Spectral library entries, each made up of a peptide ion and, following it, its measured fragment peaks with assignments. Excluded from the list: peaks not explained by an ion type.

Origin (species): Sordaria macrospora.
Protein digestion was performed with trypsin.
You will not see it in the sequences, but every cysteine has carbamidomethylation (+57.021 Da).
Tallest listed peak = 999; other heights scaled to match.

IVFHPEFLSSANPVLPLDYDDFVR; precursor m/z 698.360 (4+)
197.13=67 <int. PV>;
211.14=64 <int. LP>;
212.10=14 <int. NP>;
213.16=25 <b2>;
273.12=32 <int. SAN>;
285.13=15 <int. FH>;
310.21=17 <int. PVL>;
311.17=14 <int. NPV>;
326.17=60 <int. PLD>;
421.25=87 <y3>;
469.29=22 <a4>;
492.27=22 <b8 2+>;
497.28=43 <b4>;
536.28=102 <y4>;
626.81=20 <y10 2+>;
651.31=95 <y5>;
671.84=27 <b12 2+>;
814.38=158 <y6>;
842.45=19 <a7>;
870.44=157 <b7>;
929.40=265 <y7>;
983.53=147 <b8>;
1042.49=96 <y8>;
1052.55=20 <b9-H2O>;
1070.58=33 <b9>;
1139.54=999 <y9>;
1210.62=77 <b11-H2O>;
1228.63=43 <b11>;
1252.62=140 <y10>;
1325.63=24 <b12-NH3>;
1342.68=212 <b12>
Confidence: 99%

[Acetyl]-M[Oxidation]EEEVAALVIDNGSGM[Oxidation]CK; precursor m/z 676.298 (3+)
162.06=112 <a1>;
171.11=37 <int. VA>;
185.16=92 <int. LV-CO>;
190.05=999 <b1>;
213.16=37 <int. LV>;
229.12=54 <int. EV>;
241.08=63 <int. EE-H2O>;
242.15=52 <int. VAA>;
256.17=36 <int. AAL>;
259.09=126 <int. EE>;
307.14=127 <y2>;
319.10=61 <b2>;
355.23=74 <int. VAAL>;
358.16=55 <int. EEV>;
370.13=69 <int. EEE-H2O>;
388.13=189 <int. EEE>;
448.14=103 <b3>;
511.20=60 <y4>;
540.22=50 <y10-NH3 2+>;
577.18=250 <b4>;
591.25=41 <y6-CH4SO>;
598.22=53 <y5>;
655.25=169 <y6>;
658.23=57 <b5-H2O>;
705.29=159 <y7-CH4SO>;
747.28=413 <b6>;
769.29=319 <y7>;
818.32=148 <b7>;
820.32=364 <y8-CH4SO>;
884.32=556 <y8>;
933.40=381 <y9-CH4SO>;
979.40=49 <y9-H2O>;
997.41=588 <y9>;
1032.47=100 <y10-CH4SO>;
1096.46=270 <y10>
Confidence: 99%

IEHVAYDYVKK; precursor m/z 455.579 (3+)
110.07=378 <imm(H)>;
129.10=671 <y1-H2O>;
130.09=111 <y1-NH3>;
136.08=999 <imm(Y)>;
147.11=189 <y1>;
209.14=152 <int. HV-CO>;
215.14=196 <a2>;
228.17=104 <int. VK>;
237.13=204 <int. HV>;
243.13=70 <b2>;
249.10=218 <int. EH-H2O>;
251.10=85 <int. YD-CO>;
257.20=85 <y2-H2O>;
258.18=26 <y2-NH3>;
267.11=262 <int. EH>;
269.17=152 <y4 2+>;
275.21=360 <y2>;
279.10=133 <int. YD>;
308.17=52 <int. HVA>;
326.69=38 <y5 2+>;
348.17=78 <int. EHV-H2O>;
350.13=45 <int. AYD>;
362.18=39 <b3-H2O>;
366.18=152 <int. EHV>;
374.28=201 <y3>;
374.87=73 <y9 3+>;
378.17=38 <int. DYV>;
380.19=340 <b3>;
437.21=93 <int. EHVA>;
442.16=45 <int. YDY>;
443.74=24 <y7 2+>;
451.27=24 <a4>;
479.26=192 <b4>;
522.30=52 <a5>;
537.34=259 <y4>;
550.30=303 <b5>;
561.80=122 <y9 2+>;
617.32=59 <y10-H2O 2+>;
652.37=313 <y5>;
713.36=64 <b6>;
815.43=188 <y6>;
828.39=89 <b7>;
886.46=414 <y7>;
985.53=215 <y8>
Confidence: 99%

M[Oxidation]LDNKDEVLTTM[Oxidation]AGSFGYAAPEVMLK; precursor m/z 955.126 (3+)
219.08=45 <int. M[Oxidation]A>;
227.10=86 <int. PE>;
233.13=165 <a2>;
249.09=84 <int. TM[Oxidation]>;
261.13=76 <b2>;
326.17=173 <int. PEV>;
373.17=63 <int. KDE>;
376.15=95 <b3>;
391.24=165 <y3>;
457.21=109 <int. PEVM>;
490.30=108 <y4>;
703.32=46 <b12-H2O 2+>;
716.40=849 <y6>;
787.44=490 <y7>;
858.48=532 <y8>;
862.36=105 <b7>;
961.43=276 <b8>;
1004.49=253 <y9-NH3>;
1021.55=205 <y9>;
1057.49=78 <b9-NH3>;
1074.51=276 <b9>;
1078.56=999 <y10>;
1157.53=46 <b10-H2O>;
1175.55=154 <b10>;
1225.62=436 <y11>;
1312.65=231 <y12>;
1369.67=502 <y13>;
1440.70=127 <y14>
Confidence: 99%